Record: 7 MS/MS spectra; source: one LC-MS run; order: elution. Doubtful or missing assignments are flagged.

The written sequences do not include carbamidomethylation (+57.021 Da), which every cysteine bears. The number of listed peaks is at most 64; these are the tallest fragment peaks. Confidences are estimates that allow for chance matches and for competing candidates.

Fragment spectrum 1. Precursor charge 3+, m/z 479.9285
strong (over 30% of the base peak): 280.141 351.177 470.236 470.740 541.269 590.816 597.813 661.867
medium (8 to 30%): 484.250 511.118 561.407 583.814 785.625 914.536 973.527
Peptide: AAHAAGLTHHNIKP - 85%
Precursor error: -0.0 ppm
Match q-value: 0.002
Peak identities:
ion	m/z
b3	280.14
b4	351.18
b10 2+	484.25
b11 2+	541.27
b12 2+	597.81
b13 2+	661.87

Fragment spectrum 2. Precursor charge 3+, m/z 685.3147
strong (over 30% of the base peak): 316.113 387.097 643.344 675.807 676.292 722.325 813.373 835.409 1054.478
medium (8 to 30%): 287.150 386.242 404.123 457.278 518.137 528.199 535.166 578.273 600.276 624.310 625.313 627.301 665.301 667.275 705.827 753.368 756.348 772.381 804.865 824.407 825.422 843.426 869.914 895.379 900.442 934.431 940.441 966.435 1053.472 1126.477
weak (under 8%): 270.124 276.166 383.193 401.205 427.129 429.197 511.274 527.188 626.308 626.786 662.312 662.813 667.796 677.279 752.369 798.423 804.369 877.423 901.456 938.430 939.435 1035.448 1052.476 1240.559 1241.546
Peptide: no confident match

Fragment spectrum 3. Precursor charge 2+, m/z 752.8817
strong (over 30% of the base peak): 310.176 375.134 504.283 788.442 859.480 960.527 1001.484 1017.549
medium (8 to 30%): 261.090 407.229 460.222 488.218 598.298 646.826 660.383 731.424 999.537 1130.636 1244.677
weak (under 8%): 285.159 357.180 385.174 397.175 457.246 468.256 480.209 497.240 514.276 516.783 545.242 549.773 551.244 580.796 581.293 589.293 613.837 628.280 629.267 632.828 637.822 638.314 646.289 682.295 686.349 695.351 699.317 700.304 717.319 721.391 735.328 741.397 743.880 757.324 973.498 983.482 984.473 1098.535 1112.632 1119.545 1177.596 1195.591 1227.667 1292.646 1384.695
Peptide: MENLGTAGARPPPPP - 99%
Precursor error: -1.0 ppm
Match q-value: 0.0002
Peak identities:
ion	m/z
y3	310.18
y4	407.23
y5	504.28
y6	660.38
y7	731.42
y8	788.44
y9	859.48
y10	960.53
y11	1017.55
y12	1130.64
y13	1244.68
b2	261.09
b3	375.13
b4	488.22
b5	545.24
b6	646.29
b7	717.32
b10	1001.48
b11	1098.54
b11 2+	549.77
b12	1195.59
b12 2+	598.30
b13	1292.65
b13 2+	646.83
b14 2+	695.35
y11-H2O	999.54
y12-H2O	1112.63
y13-H2O 2+	613.84
b6-H2O	628.28
b6-NH3	629.27
b7-H2O	699.32
b7-NH3	700.30
b8-NH3	757.32
b10-H2O	983.48
b12-H2O 2+	589.29
b13-H2O 2+	637.82
b13-NH3 2+	638.31
b14-H2O 2+	686.35
a4	460.22
parent-H2O 2+	743.88
int ENL	357.18

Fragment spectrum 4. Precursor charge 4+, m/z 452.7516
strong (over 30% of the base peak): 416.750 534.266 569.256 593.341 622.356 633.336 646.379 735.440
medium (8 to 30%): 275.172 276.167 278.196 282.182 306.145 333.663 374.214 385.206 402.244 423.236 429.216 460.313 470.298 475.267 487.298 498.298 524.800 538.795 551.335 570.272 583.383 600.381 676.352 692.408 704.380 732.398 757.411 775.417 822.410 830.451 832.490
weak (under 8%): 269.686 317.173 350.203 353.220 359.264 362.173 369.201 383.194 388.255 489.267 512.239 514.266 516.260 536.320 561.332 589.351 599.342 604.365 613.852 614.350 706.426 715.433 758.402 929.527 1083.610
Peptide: VFDVHKPGPVVVE[Dehydrated]TFR - 40%
Peak identities:
ion	m/z
y3	423.24
y4	534.27
y5	633.34
y5 2+	317.17
y6	732.40
b3	362.17
b9 2+	489.27
b10 2+	538.80
y4-H2O	516.26

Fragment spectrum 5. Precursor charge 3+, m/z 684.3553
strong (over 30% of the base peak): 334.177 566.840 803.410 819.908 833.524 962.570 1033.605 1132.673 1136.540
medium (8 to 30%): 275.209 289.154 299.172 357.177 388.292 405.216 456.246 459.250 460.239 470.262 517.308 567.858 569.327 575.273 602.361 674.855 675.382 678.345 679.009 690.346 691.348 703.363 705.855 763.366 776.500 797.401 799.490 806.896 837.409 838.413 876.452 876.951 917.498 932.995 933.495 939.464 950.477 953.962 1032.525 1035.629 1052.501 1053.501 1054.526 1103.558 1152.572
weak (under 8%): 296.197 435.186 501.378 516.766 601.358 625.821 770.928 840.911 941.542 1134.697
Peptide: GQLLLDGVDADRYTATSVR picked at isotope +1 - 90%
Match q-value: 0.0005
Peak identities:
ion	m/z
y13 2+	705.86
y14 2+	763.37
y15 2+	819.91
y16 2+	876.45
y17 2+	933.00
b3	299.17
parent-NH3 3+	678.35
y16 2+ isotope	876.95
y17 2+ isotope	933.50

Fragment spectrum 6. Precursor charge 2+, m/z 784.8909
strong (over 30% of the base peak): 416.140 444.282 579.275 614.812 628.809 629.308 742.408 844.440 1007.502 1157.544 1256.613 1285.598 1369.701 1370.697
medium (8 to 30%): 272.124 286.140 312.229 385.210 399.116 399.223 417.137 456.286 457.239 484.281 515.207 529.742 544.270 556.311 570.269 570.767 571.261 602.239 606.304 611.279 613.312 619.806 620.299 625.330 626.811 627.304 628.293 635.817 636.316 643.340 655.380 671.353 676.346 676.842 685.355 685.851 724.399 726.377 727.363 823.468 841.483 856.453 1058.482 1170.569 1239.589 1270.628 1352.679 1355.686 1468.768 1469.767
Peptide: LGLDYYGDDLPLSK - 85%
Precursor error: -6.2 ppm
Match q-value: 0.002
Peak identities:
ion	m/z
y4	444.28
y8	844.44
y9	1007.50
y10	1170.57
y11	1285.60
b4	399.22
y7-H2O 2+	385.21

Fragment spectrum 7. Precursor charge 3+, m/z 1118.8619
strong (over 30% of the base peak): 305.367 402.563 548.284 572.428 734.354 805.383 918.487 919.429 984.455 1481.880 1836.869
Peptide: TNQEEIFGPVASIMPFDSEDEVLAWANSTR picked at isotope +1 - 60%
Peak identities:
ion	m/z
y5	548.28
y6	734.35
y7	805.38
y8	918.49
y16	1836.87
y17 2+	984.46
b8	919.43

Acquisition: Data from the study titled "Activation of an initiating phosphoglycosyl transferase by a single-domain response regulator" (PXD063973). Derived from Myxococcus xanthus DK 1622. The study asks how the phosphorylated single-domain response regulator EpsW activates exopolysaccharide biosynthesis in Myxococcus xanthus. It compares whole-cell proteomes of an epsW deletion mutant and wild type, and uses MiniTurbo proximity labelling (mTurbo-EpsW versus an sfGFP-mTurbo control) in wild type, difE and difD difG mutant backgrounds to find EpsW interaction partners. Experimental condition: strain: DK1622 background; material: cells. The digest was prepared with trypsin. Peptides were fragmented with HCD and the spectra were recorded on Orbitrap Exploris 480.